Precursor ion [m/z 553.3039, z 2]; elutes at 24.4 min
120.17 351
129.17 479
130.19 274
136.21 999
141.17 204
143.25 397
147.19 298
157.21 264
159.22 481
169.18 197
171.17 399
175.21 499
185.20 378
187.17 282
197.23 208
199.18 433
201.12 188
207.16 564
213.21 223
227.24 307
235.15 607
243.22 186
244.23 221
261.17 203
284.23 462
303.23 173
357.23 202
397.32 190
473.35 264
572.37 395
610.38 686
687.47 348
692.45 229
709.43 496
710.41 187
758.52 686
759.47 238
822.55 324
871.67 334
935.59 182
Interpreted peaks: y1+ 175.21, y3+ 303.23, y5+ 473.35, y6+ 572.37, y7+ 687.47, y8+ 758.52, y9+ 871.67, b2+ 235.15, y1-H2O+ 157.21, a2+ 207.16, y8+ iso1 759.47
Candidate sequences:
- YAIADVAVGAR (99%)
Modifications: none
Chemical formula: C49H80N14O15
Calculated mass: 1104.5928 Da
Error: +0.4 ppm
Share of listed intensity explained: 31%
Bonds covered: 7 of 10
Protein match: Laminin subunit gamma-1 (LOC409474, A0A7M7MQZ9)
Species: Apis mellifera
Cleavage: one end was not made by the enzyme

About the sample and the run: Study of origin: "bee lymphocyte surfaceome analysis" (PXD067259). This sample is of Apis mellifera origin. Experimental condition: material: hemocytes; extract: cell-surface tryptic shaving peptides. Proteins were proteolysed with trypsin. Instrument: Orbitrap Exploris 240; fragmentation: HCD. Fragments were measured at unit resolution, so match them within 0.5 m/z.